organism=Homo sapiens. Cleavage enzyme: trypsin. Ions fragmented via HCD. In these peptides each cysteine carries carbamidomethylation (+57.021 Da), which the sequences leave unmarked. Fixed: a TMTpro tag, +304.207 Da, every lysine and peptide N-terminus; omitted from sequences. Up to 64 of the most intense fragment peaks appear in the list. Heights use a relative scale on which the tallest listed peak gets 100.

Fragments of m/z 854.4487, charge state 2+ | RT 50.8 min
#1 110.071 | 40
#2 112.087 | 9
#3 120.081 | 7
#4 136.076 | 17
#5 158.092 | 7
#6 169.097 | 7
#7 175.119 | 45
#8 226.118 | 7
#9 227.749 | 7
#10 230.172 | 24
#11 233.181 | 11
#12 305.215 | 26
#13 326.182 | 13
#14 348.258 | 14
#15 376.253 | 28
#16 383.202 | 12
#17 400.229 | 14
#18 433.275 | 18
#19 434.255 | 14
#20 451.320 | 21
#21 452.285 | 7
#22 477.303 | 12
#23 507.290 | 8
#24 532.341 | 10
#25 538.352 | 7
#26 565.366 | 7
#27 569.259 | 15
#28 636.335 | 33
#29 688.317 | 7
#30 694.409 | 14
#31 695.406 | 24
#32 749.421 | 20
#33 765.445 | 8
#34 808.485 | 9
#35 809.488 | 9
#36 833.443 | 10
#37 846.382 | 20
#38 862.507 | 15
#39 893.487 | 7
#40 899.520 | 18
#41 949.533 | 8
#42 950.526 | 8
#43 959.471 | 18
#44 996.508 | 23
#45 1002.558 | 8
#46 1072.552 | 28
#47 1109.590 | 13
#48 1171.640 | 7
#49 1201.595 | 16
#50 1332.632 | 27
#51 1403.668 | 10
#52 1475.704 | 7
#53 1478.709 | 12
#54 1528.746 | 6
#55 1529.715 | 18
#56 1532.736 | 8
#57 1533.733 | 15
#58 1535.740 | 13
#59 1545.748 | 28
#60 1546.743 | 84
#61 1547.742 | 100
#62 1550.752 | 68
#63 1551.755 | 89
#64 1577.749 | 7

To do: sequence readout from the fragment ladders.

The precursor at m/z 854.4487, charge 2+, has a neutral mass of 1706.883 Da.

Series: y; read from: C-terminus; start: water plus a proton (19.018):
y1 175.119: +156.101 = R
y(n) 400.229: +225.110 = a gap that may be P + Q (this step gives no order)
y(n) 688.317: +288.088 = a gap that may be C(+57.02) + Q (this step gives no order)
y(n) 846.382: +158.065 = a gap that may be A + S, or G + T (this step gives no order)
y(n) 959.471: +113.089 = L/I
y(n) 1072.552: +113.081 = L/I
y(n) 1201.595: +129.043 = E
y(n) 1332.632: +131.037 = M
Whole peptide (MH+) minus the last y ion: 375.26 = A with the terminal +304.21

b ladder, starting at 1.007 for a proton, read from the N-terminus:
b1 376.253: +375.246 = A with the terminal +304.21
b2 507.290: +131.037 = M
b3 636.335: +129.045 = E
b4 749.421: +113.086 = L/I
b5 862.507: +113.086 = L/I
b6 949.533: +87.026 = S

Between the cleavages of b 949.533 and y 688.317, by the precursor mass: 71.05 = A

Result: AMELLSA<gap 288.088><gap 225.110>R, incomplete where a mass is shown. L is written for L/I.

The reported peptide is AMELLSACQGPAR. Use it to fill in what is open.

288.088 = C(+57.02)Q (calculated 288.089)
225.110 = GPA (calculated 225.111)
Its calculated mass is 1706.877 Da, and the precursor gives 1706.883.

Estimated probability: 0.99
Annotated peaks:
175.119 y1
636.335 b3
376.253 b1
1072.552 y10
1332.632 y12
305.215 cleaved tag
749.421 b4
846.382 y8
959.471 y9
1201.595 y11
862.507 b5
348.258 a1
400.229 y4
326.182 y3-NH3
383.202 y4-NH3
112.087 imm(R-NH3)
507.290 b2
1002.558 b7-H2O
949.533 b6
158.092 y1-NH3
688.317 y6
226.118 int GPA